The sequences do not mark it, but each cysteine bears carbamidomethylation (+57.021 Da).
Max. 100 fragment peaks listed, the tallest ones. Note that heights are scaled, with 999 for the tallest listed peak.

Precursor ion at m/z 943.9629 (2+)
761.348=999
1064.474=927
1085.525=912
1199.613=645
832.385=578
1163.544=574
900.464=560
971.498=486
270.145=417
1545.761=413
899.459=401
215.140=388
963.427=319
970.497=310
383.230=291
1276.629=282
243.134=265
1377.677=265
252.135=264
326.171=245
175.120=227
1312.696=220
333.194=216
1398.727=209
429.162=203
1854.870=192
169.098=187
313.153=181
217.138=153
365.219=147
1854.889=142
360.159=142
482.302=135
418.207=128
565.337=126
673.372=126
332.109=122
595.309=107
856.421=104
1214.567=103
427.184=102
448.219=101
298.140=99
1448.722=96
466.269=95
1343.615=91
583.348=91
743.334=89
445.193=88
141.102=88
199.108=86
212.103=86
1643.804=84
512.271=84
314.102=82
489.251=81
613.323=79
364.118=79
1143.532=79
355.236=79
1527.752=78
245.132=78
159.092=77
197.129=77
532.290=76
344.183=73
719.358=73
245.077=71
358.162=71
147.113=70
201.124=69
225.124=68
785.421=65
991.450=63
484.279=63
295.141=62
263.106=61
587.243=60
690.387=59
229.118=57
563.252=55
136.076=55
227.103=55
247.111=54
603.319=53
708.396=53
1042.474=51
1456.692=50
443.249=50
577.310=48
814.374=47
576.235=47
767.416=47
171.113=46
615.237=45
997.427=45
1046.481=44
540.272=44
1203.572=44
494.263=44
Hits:
1. MLDESLLDAPEALAGADR, probability 99%
Molecular formula: C79H131N21O30S
Share of listed intensity explained: 17%
Bonds covered: 10 of 17
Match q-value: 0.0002
Protein match: Bifunctional phosphoglucose/phosphomannose isomerase (SRIMR7_25100, A0ABY3ZAF5)
Residues: 1-18
Protein's organism: Streptomyces rimosus
Stretches of unproven order: M1-L2, L6-D8, A12-A14, G15-D17
Labelled peaks: 175.12 y1, 418.21 y4, 673.37 y7, 899.46 y9, 970.50 y10, 1398.73 y14, 1527.75 y15, 245.13 b2, 360.16 b3, 576.24 b5, 1085.53 b10, 1214.57 b11, 217.14 a2

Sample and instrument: Species: Streptomyces rimosus subsp. rimosus. Sample conditions: material: cells. Cleaved with trypsin. Data acquired on Q Exactive HF. Fragments with a clear isotope pattern were recalculated as singly charged ions.